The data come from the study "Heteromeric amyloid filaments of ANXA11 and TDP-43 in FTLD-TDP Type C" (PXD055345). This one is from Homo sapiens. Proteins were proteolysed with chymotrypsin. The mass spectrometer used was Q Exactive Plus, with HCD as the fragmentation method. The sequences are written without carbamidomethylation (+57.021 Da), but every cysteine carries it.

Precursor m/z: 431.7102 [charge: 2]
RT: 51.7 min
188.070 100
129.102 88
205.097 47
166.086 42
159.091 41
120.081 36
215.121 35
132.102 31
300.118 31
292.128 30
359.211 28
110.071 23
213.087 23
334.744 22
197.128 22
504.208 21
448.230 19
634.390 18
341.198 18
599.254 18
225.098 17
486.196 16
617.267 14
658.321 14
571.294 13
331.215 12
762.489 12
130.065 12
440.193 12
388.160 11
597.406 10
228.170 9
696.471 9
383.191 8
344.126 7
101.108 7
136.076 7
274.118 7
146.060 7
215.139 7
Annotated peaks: [(101.108, "a1"), (159.091, "immonium W"), (205.097, "y1"), (228.170, "b2"), (274.118, "y2-H2O"), (292.128, "y2"), (300.118, "internal-PDS"), (331.215, "a3"), (341.198, "b3-H2O"), (344.126, "internal-MPD"), (359.211, "b3"), (486.196, "y4-H2O"), (504.208, "y4"), (571.294, "b5"), (658.321, "b6")]
Suggested sequence: KVMPDSW
Confidence in the match: confident
Mods: none | Molecular formula: C39H59N9O11S | Calculated monoisotopic mass: 861.4055 Da | Precursor error: +0.4 ppm | Precursor neutral mass: 861.406 Da